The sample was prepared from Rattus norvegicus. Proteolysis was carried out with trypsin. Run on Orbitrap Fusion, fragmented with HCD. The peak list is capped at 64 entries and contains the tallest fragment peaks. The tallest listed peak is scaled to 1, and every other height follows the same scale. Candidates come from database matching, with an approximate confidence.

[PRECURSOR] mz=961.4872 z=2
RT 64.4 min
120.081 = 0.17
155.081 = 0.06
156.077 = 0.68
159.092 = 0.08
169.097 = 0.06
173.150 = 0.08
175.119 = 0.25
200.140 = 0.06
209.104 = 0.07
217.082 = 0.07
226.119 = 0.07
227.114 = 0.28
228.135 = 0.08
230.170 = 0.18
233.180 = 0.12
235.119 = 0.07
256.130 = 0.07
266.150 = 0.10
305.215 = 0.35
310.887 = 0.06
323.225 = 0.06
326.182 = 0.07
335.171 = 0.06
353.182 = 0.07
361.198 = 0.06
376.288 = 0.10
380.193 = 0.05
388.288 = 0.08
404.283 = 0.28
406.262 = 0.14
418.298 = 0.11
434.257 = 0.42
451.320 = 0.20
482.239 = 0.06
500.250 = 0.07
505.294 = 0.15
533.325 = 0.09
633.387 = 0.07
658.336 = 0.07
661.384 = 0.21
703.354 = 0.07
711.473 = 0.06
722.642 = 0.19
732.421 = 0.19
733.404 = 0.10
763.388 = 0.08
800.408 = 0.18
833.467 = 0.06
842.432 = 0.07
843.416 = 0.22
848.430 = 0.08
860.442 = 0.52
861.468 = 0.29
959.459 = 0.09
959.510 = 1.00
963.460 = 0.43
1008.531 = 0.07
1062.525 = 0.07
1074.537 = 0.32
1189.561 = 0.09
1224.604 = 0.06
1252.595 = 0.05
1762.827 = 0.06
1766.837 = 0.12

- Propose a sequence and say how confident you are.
  [TMTpro]-EALDDDVPPASFWR
Est. probability: 99%

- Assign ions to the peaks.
  immonium F	120.081
immonium W	159.092
PA internal	169.097
y1	175.119
PAS internal	256.130
PPA internal	266.150
whole tag	305.215
PPAS internal	353.182
y2	361.198
a1	406.262
b1	434.257
PPASF internal	500.250
b2	505.294
b4	733.404
y6	763.388
y7-H2O	842.432
y7-NH3	843.416
b5	848.430
y7	860.442
y8	959.510
b6	963.460
b7	1062.525
y9	1074.537
y10	1189.561